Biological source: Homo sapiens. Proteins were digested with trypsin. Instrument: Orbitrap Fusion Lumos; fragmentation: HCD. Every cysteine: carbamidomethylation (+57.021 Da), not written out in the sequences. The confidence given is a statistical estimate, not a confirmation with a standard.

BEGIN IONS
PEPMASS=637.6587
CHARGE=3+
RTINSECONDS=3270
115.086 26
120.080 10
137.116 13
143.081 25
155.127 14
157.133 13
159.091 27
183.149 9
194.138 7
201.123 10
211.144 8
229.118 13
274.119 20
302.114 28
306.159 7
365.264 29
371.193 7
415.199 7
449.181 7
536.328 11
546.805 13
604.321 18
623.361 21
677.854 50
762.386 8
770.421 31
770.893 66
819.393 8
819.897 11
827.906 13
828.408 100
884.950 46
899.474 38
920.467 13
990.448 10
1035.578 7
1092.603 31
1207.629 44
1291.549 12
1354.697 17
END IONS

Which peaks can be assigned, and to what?
ion	m/z
a2	115.086
immonium F	120.080
y1-H2O	137.116
b2	143.081
y1	155.127
immonium W	159.091
internal PI-CO	183.149
internal GK(+8)	194.138
internal ID-CO	201.123
internal PI	211.144
internal ID	229.118
internal DW-CO	274.119
internal DW	302.114
y3	365.264
b4	371.193
internal IDW	415.199
internal DWF	449.181
y5	536.328
y10^2	546.805
y11^2	604.321
y6	623.361
y12^2	677.854
y13-NH3^2	762.386
y13^2	770.893
y14-NH3^2	819.897
y14^2	828.408
y15^2	884.950
y8	899.474
y16^2	920.467
y9	1035.578
y10	1092.603
y11	1207.629
y12	1354.697

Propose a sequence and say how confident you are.
AAIDWFDGK(+8)EFSGNPIK(+8) [high, 99%]

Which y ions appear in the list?
y1, y3, y5, y6, y8, y9, y10, y11, y12, y13, y14, y15 and y16.

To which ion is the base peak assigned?
The m/z 828.408 peak is y14^2, meaning the last 14 residues (DWFDGKEFSGNPIK), charge 2+.

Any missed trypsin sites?
Count: 0.

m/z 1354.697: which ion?
Identity of m/z 1354.697: y12 - the last 12 residues (FDGKEFSGNPIK), charge 1+.